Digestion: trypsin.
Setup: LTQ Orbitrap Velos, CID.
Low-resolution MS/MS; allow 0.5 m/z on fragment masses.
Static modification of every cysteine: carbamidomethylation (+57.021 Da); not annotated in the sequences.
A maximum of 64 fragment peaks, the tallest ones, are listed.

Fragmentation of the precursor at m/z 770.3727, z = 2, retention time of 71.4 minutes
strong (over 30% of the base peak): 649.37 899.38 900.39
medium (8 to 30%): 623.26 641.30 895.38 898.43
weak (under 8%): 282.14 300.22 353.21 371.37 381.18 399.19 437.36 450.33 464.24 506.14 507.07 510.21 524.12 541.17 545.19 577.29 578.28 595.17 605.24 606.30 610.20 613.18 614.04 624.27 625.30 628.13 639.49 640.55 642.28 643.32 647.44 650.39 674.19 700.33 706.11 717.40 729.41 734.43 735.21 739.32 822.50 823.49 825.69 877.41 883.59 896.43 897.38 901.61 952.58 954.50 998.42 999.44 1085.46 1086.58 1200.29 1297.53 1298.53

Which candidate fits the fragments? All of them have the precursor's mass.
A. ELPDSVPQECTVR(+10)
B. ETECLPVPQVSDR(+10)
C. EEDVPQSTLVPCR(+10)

ELPDSVPQECTVR(+10), option A. Compare the matched b and y ions: 11 for A, 3 for B and 4 for C.

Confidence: 99%
Fragment matches: 899.38 is y7 | 649.37 is y11++ | 900.39 is y7 isotope | 641.30 is b6 | 623.26 is b6-H2O | 998.42 is y8 | 624.27 is b6-H2O isotope | 450.33 is y7++ | 674.19 is y5 | 642.28 is b6 isotope | 999.44 is y8 isotope